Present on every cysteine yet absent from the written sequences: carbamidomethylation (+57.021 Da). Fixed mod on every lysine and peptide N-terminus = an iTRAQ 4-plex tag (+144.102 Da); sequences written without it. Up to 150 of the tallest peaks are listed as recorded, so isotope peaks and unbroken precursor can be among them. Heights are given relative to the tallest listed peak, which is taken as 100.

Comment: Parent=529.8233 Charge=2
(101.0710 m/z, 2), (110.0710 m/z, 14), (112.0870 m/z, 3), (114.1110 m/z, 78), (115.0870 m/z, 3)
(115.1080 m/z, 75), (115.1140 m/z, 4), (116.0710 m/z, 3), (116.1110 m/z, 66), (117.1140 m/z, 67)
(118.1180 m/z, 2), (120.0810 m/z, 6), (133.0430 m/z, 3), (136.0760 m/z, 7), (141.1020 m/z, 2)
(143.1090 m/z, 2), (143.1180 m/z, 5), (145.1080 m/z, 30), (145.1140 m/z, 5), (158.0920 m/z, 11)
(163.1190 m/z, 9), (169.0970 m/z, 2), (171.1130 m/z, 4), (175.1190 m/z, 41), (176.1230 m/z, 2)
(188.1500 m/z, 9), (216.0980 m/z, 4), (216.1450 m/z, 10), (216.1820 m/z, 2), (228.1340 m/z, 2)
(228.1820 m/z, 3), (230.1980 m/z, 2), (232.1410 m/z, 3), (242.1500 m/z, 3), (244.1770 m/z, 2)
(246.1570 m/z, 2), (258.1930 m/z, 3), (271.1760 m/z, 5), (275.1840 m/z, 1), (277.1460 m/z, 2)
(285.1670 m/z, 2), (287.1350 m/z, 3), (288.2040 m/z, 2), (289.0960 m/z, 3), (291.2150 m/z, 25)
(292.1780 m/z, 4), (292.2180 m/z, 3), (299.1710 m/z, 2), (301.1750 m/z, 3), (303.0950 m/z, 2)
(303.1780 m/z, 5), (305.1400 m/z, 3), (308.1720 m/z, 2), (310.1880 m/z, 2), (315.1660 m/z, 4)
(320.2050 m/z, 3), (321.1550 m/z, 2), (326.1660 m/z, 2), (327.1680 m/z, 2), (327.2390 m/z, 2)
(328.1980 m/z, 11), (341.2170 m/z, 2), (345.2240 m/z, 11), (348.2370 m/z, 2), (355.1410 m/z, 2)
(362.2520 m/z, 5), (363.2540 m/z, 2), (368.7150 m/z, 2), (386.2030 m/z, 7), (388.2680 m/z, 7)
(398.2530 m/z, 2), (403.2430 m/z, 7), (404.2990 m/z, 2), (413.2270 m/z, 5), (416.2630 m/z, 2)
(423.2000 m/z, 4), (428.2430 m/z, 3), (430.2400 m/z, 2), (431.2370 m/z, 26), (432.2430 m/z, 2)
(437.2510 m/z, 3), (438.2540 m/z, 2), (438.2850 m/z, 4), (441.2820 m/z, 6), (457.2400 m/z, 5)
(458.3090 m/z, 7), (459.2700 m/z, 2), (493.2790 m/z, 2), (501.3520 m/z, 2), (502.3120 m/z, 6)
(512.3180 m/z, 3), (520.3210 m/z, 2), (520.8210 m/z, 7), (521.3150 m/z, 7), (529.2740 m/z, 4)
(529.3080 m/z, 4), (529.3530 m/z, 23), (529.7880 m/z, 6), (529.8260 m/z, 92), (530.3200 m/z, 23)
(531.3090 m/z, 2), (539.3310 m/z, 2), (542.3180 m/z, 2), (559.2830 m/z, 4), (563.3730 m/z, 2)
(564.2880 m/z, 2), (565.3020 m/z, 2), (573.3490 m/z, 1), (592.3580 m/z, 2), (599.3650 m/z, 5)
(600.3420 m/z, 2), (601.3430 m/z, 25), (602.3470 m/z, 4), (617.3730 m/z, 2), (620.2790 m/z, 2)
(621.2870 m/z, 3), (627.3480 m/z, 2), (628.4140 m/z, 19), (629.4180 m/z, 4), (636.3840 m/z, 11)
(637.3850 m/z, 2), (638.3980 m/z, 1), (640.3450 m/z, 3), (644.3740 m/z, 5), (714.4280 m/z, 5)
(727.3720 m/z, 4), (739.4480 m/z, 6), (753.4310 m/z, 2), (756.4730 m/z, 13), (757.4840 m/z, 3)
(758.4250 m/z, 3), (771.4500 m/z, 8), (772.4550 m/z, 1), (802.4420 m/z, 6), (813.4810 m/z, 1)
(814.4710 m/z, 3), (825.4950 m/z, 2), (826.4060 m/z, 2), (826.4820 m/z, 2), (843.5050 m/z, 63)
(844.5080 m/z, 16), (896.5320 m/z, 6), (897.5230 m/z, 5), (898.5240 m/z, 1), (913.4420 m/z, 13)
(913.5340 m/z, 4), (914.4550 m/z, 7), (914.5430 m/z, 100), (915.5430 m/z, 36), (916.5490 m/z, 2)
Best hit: ASQVAIGIR (0.99)
Chemical formula: C43[13C]3H83N14[15N]O13 | Mass error: -4.3 ppm | Cleavages seen: 7 of 8 | From protein: Scinderin (Scin, Q60604) | Residues: 190-198 | Species: Mus musculus | Measured neutral mass: 1057.632 Da | Order not fixed by the main ion series: V4-A5
Labelled peaks:
m/z 175.1190: y1
m/z 288.2040: y2
m/z 345.2240: y3
m/z 458.3090: y4
m/z 628.4140: y6
m/z 756.4730: y7
m/z 843.5050: y8
m/z 216.1450: b1
m/z 303.1780: b2
m/z 431.2370: b3
m/z 601.3430: b5
m/z 714.4280: b6
m/z 771.4500: b7
m/z 158.0920: y1-NH3
m/z 271.1760: y2-NH3
m/z 328.1980: y3-NH3
m/z 441.2820: y4-NH3
m/z 512.3180: y5-NH3
m/z 739.4480: y7-NH3
m/z 825.4950: y8-H2O
m/z 826.4820: y8-NH3
m/z 285.1670: b2-H2O
m/z 413.2270: b3-H2O
m/z 753.4310: b7-H2O
m/z 188.1500: a1
m/z 275.1840: a2
m/z 403.2430: a3
m/z 573.3490: a5
m/z 520.8210: prec-H2O^2
m/z 521.3150: prec-NH3^2
m/z 529.8260: prec^2
m/z 143.1180: int(VA-CO)
m/z 171.1130: int(VA)
m/z 216.0980: int(SQ)
m/z 228.1340: int(QV)
m/z 242.1500: int(AIG)
m/z 299.1710: int(QVA)
m/z 315.1660: int(SQV)
m/z 341.2170: int(VAIG)
m/z 386.2030: int(SQVA)
m/z 101.0710: imm Q
m/z 112.0870: imm R-NH3
m/z 145.1080: whole tag
m/z 114.1110: reporter
m/z 115.1080: reporter
m/z 115.1140: reporter
m/z 116.1110: reporter
m/z 117.1140: reporter
m/z 118.1180: reporter M+1
m/z 176.1230: y1 M+1
m/z 432.2430: b3 M+1
m/z 602.3470: b5 M+1
m/z 629.4180: y6 M+1
m/z 772.4550: b7 M+1
m/z 844.5080: y8 M+1

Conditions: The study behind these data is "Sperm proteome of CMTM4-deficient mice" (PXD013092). This sample is of Mus musculus origin. The sample: material: sperm; itraq mix: Cmtm4 knockout and wild type. The proteins had been digested by trypsin. Spectra from Q Exactive.